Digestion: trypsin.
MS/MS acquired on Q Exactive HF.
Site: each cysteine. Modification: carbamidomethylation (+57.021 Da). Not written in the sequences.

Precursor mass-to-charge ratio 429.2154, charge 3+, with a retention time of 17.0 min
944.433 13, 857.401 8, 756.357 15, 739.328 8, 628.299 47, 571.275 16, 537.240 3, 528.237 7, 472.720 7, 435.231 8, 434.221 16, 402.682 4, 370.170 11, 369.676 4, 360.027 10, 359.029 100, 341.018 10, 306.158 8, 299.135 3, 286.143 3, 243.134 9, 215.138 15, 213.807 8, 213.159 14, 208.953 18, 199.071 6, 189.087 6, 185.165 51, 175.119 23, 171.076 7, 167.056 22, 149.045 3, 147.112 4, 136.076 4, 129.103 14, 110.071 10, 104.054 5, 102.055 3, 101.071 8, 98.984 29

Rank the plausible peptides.
VLESTQGHQMR (confidence 0.99)

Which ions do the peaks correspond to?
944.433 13 y8, 857.401 8 y7, 756.357 15 y6, 739.328 8 y6-NH3, 628.299 47 y5, 571.275 16 y4, 537.240 3 y9^2, 528.237 7 y9-H2O^2, 472.720 7 y8^2, 435.231 8 ?, 434.221 16 y3, 402.682 4 ?, 370.170 11 y6-NH3^2, 369.676 4 ?, 360.027 10 ?, 359.029 100 ?, 341.018 10 ?, 306.158 8 y2, 299.135 3 ?, 286.143 3 y4^2, 243.134 9 LE internal, 215.138 15 LE-CO internal, 213.807 8 ?, 213.159 14 b2, 208.953 18 ?, 199.071 6 ?, 189.087 6 ST internal, 185.165 51 a2, 175.119 23 y1, 171.076 7 ST-H2O internal, 167.056 22 ?, 149.045 3 ?, 147.112 4 ?, 136.076 4 ?, 129.103 14 ?, 110.071 10 immonium H, 104.054 5 immonium M, 102.055 3 immonium E, 101.071 8 immonium Q, 98.984 29 ?

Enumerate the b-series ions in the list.
b2.

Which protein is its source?
Coactosin-like protein (DPMN_149713, A0A9D4J1C8), residues 145 to 155.